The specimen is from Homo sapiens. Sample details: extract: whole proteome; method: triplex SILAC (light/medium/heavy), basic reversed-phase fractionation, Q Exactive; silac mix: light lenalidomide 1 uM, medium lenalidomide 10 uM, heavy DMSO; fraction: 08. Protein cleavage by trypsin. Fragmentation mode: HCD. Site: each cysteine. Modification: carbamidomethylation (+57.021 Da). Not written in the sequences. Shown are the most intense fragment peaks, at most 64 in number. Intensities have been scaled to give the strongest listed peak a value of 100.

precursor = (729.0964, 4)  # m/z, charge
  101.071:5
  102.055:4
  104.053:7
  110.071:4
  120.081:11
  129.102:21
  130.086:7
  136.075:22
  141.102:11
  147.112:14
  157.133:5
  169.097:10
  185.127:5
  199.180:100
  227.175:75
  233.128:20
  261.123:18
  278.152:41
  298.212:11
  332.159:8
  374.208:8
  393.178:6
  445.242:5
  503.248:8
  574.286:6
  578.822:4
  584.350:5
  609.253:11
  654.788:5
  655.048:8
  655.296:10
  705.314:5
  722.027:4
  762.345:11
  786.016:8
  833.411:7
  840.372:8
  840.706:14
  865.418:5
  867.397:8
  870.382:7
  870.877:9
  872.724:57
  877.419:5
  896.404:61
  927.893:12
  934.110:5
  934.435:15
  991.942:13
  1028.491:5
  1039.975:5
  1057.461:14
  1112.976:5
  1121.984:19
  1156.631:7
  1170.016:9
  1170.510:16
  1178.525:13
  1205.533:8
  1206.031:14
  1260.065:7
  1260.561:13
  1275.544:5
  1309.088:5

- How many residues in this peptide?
  24 residues long.

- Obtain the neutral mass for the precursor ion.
  Neutral mass: 2912.356 Da; formula: (m/z − 1.00728) × 4.

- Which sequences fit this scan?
  ILAPYLEMKDSEIRQIECDSEDMK (prob. 99%)

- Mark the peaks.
  101.071: imm(Q), 102.055: imm(E), 104.053: imm(M), 129.102: y1-H2O, 130.086: y1-NH3, 136.075: imm(Y), 141.102: internal AP-CO, 147.112: y1, 157.133: internal LA-CO, 169.097: internal AP, 185.127: internal LA, 199.180: a2, 227.175: b2, 261.123: y2-NH3, 278.152: y2, 298.212: b3, 332.159: internal APY, 374.208: internal PYL, 393.178: y3, 445.242: internal LAPY, 503.248: internal PYLE, 609.253: y5, 705.314: y17+++, 762.345: y12++, 786.016: y19+++, 840.372: y20+++, 840.706: y20+++ M+1, 870.382: y14++, 870.877: y14++ M+1, 872.724: y21+++, 896.404: y22+++, 927.893: y15++, 991.942: y16++, 1057.461: y17++, 1112.976: y18-H2O++, 1121.984: y18++, 1170.016: y19-NH3++, 1170.510: y19-NH3++ M+1, 1178.525: y19++, 1260.065: y20++, 1260.561: y20++ M+1

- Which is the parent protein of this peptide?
  THO complex subunit 1 (THOC1, Q96FV9), residues 587 to 610.

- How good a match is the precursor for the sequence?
  The m/z should be 729.0974 in theory, so the error is -1.4 ppm.

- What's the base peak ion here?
  m/z 199.180 is labelled a2, which refers to the first 2 residues (IL), charge 1+, minus CO.

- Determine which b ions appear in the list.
  b2 and b3.